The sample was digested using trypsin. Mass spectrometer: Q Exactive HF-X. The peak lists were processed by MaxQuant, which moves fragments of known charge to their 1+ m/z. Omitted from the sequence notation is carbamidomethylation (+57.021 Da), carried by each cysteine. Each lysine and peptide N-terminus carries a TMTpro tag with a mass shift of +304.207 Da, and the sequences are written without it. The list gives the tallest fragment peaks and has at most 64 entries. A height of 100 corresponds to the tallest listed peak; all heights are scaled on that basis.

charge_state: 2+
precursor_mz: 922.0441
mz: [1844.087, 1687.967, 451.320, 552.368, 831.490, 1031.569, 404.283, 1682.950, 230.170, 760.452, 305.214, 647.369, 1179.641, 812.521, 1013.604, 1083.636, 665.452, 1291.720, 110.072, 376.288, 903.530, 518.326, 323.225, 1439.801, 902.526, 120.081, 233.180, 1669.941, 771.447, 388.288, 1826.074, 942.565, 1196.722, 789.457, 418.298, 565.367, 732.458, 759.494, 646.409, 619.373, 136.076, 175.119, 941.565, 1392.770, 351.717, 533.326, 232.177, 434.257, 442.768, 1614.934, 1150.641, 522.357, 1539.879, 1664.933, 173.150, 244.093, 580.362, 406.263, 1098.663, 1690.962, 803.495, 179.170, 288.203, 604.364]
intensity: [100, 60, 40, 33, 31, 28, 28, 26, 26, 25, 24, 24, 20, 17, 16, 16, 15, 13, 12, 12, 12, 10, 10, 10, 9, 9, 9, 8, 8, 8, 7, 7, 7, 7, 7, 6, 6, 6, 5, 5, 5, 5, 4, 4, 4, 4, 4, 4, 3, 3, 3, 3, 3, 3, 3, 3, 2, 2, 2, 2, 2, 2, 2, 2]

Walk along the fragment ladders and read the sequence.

With a charge of 2+, the precursor at m/z 922.0441 amounts to 1842.074 Da as a neutral molecule.

y series, read from the C-terminus, beginning at water plus a proton (19.018):
y1 451.320: +432.302 = K(+304.21)
y2 552.368: +101.048 = T
y3 665.452: +113.084 = L/I
y4 812.521: +147.069 = F
y5 941.565: +129.044 = E
y7 1083.636: +142.071 = a mass that would fit A + A
y8 1196.722: +113.086 = L/I
y10 1439.801: +243.079 = a gap (could be D + Q, or E + N, in either order)
Remaining mass between the last y ion and MH+: 403.28 = V with the terminal +304.21

Stepping through the b ions from the N-terminus, beginning from a proton (1.007):
b1 404.283: +403.276 = V with the terminal +304.21
b2 518.326: +114.043 = N
b3 647.369: +129.043 = E
b4 760.452: +113.083 = L/I
b5 831.490: +71.038 = A
b6 902.526: +71.036 = A
b7 1031.569: +129.043 = E
b9 1291.720: +260.151 = a gap (could be F + L/I, in either order)
b10 1392.770: +101.050 = T
How far from the last b ion to MH+ minus water? 432.30 = K(+304.21)

The matched peptide is VNELAAEFITK, calculated mass 1842.075 Da. The steps do not tell L from I, so the letters chosen there are not shown by the ladders.

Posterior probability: 99%
Fragment ions: F immonium (120.081); internal-NE (244.093); whole tag (305.214); a1 (376.288); b1 (404.283); y1 (451.320); b2 (518.326); y2 (552.368); a3 (619.373); b3 (647.369); y3 (665.452); a4 (732.458); b4 (760.452); a5 (803.495); y4 (812.521); b5 (831.490); b6 (902.526); y5 (941.565); b7 (1031.569); y7 (1083.636); y8 (1196.722); b9 (1291.720); b10 (1392.770); y10 (1439.801)